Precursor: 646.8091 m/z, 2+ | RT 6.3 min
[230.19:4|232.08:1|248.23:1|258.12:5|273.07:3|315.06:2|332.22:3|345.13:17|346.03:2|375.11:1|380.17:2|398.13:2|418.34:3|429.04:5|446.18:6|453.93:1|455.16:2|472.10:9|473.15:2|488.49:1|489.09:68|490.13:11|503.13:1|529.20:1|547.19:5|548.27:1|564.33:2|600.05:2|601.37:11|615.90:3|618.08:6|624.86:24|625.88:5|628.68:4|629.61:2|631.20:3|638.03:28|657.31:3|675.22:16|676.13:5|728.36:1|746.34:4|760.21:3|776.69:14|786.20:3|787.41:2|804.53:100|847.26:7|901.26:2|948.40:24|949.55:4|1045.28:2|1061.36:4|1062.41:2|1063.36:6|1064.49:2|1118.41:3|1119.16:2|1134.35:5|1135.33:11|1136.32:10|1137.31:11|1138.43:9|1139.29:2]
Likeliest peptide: (tmt)-DTTQEPC(cam)GR
Conf.: 0.99
Chemical formula: C48[13C]4H86N15[15N]O20S
Monoisotopic mass: 1291.6030 Da
Share of listed intensity explained: 65%
Bonds covered: 7 of 8
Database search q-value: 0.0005
Assignments: y2 232.08; y4 489.09; y5 618.08; y6 746.34; y7 847.26; y8 948.40; b1 345.13; b2 446.18; b3 547.19; b4 675.22; b5 804.53; b7 1061.36; b8 1118.41; y4-NH3 472.10; b3-H2O 529.20; b4-H2O 657.31; b5-H2O 786.20; parent-H2O 2+ 638.03; y4-NH3 isotope 473.15; y4 isotope 490.13; b3 isotope 548.27; b4 isotope 676.13; y8 isotope 949.55; b7 isotope 1062.41

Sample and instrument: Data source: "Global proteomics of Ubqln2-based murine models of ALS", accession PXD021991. The study covers Homo sapiens and Mus musculus. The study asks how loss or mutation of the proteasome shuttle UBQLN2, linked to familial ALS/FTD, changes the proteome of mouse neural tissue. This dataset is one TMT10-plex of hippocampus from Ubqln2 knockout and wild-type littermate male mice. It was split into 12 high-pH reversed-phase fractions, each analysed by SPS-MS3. Conditions of this sample: material: hippocampus; tmt channels: Ubqln2 knockout and wild type littermates mixed; method: TMT10-plex SPS-MS3, Orbitrap Fusion; fraction: 4. Proteolysis: trypsin. Precursors were fragmented using CID. MS2 resolution: low (0.5 m/z tolerance).